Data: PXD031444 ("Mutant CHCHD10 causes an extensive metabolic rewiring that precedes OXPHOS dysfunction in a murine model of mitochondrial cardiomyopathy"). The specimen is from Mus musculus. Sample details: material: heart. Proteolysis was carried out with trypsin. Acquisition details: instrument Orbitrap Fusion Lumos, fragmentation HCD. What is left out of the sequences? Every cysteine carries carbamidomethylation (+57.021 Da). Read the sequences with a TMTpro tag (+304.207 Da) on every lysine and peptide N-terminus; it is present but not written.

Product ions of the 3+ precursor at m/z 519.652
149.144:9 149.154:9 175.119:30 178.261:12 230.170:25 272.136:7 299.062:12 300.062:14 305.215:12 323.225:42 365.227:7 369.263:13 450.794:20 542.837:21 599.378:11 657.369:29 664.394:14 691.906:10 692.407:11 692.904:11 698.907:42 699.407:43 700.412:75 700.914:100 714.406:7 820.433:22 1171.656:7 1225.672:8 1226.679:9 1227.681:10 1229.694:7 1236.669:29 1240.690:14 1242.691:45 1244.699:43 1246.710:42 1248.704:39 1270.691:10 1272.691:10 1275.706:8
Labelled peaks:
ion	m/z
y1 +R	175.119
y6	657.369
y7 +Y	820.433
b1 2+ +K	369.263
b2 2+ +Y	450.794
b4 2+ +PS	542.837
b5 2+ +L	599.378
y2-NH3	272.136
intact tag	305.215
Peptide call: KYPSLANR 99%
Modified residues: only the fixed ones | Elemental formula: C58[13C]14H119N15[15N]4O18 | Calculated monoisotopic mass: 1555.9332 Da | Intensity explained: 19% | Taxon: Mus musculus | Neutral mass: 1555.934 Da | Residues the ladder does not order: P3-S4, A6-N7